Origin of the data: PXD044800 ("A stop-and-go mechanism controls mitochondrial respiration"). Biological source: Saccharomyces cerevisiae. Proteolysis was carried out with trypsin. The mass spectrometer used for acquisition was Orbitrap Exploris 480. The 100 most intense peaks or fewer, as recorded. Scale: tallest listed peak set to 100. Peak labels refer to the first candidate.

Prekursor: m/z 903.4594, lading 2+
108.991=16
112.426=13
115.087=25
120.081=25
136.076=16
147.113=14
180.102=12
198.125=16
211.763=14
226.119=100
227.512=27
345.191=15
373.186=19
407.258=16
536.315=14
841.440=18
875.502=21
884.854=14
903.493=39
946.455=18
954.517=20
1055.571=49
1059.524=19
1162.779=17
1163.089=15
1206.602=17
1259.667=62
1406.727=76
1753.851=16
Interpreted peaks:
  120.081 immonium F
  136.076 immonium Y
  147.113 y1
  226.119 PQ internal
  373.186 PQF internal
  407.258 y3
  536.315 y4
  841.440 y7
  954.517 y8
  1055.571 y9
  1259.667 y11
  1406.727 y12
Proposed peptides:
1. SSPQFGFTLAAYELFK - confident, 99%
Mods: none
Formula: C87H124N18O24
Monoisotopic mass: 1804.9036 Da
Mass error: +0.4 ppm
Cleavages seen: 8 of 15
Taxon: Saccharomyces cerevisiae
Observed mass: 1804.904 Da
Residues the ladder does not order: S1-Q4, G6-F7, A10-Y12, L14-F15